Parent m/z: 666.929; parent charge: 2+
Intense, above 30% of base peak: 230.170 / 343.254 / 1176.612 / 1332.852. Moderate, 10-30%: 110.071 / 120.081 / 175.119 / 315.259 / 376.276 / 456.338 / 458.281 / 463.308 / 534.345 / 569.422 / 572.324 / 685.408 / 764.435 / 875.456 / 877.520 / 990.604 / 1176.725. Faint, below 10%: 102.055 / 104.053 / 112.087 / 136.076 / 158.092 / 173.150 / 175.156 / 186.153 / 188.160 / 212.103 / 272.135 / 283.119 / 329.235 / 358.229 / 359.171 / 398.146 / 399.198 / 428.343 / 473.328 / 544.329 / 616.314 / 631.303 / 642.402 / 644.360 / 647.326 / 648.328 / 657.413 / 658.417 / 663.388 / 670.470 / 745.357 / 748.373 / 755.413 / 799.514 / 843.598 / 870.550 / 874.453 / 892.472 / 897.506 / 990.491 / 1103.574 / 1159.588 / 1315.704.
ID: (tmt)-LILTEASK(tmt) (moderate, 80%); alternatively (tmt)-IILTEASK(tmt) (very weak, 20%)
Leucine and isoleucine cannot be told apart here.
Observed mass: 1331.843 Da
Interpreted peaks for the first candidate:
- 102.055: Imm-E
- 230.170: whole tag
- 315.259: a1
- 343.254: b1
- 376.276: y1
- 428.343: a2
- 456.338: b2
- 463.308: y2
- 534.345: y3
- 569.422: b3
- 658.417: prec-17(2+)
- 663.388: y4
- 670.470: b4
- 764.435: y5
- 799.514: b5
- 870.550: b6
- 877.520: y6
- 990.604: y7
- 1332.852: prec

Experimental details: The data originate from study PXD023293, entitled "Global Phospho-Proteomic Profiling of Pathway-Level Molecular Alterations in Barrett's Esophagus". Organism(s): Homo sapiens. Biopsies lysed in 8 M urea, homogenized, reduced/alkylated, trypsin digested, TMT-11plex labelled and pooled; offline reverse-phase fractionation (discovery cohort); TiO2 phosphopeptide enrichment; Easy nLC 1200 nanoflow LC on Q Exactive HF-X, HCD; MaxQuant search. Experimental condition: material: esophageal biopsy; multiplexed: Barrett's esophagus, paired adjacent normal and non-Barrett's control biopsies. The sample was digested using trypsin. Measurements were performed with Q Exactive HF-X as the instrument. Where isotope peaks gave a fragment's charge, it was converted to its singly charged m/z.